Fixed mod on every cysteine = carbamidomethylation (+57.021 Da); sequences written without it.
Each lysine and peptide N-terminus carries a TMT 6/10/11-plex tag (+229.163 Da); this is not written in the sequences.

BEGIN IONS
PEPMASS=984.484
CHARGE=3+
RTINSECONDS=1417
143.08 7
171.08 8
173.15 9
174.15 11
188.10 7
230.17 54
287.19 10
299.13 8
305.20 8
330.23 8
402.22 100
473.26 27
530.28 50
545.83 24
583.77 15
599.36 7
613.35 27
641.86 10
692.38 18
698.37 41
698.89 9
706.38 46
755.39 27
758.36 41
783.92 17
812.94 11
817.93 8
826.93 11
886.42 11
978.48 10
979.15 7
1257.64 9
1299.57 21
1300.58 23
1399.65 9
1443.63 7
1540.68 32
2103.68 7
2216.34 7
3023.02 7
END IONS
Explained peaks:
ion	m/z
GP(+15.99)-CO internal	143.08
GP(+15.99) internal	171.08
cleaved tag	230.17
b1	287.19
P(+15.99)GQ internal	299.13
b2	402.22
b3	473.26
b4	530.28
b9++	613.35
b10++	641.86
b6	698.37
b11++	706.38
b7	755.39
y7	758.36
b14-H2O++	817.93
b14++	826.93
y9	886.42
precursor-H2O+++	978.48
y13	1299.57
y13 iso1	1300.58
y15	1443.63
y16	1540.68
Ranked matches:
* GDAGPAGP(+15.99)KGEPGSP(+15.99)GENGAP(+15.99)GQMGPR, 45%
* GDAGPAGP(+15.99)KGEPGSP(+15.99)GENGAPGQM(+15.99)GPR, 30%
* other, 25%
The peaks do not settle the modification site.

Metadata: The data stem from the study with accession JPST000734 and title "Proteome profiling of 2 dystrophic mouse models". Sample: Mus musculus. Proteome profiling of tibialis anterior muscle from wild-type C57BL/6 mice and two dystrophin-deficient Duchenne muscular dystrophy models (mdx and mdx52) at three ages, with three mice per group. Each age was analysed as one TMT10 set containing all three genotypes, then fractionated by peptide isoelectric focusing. Protease for the digest: trypsin. Mass spectrometer Q Exactive, fragmentation HCD.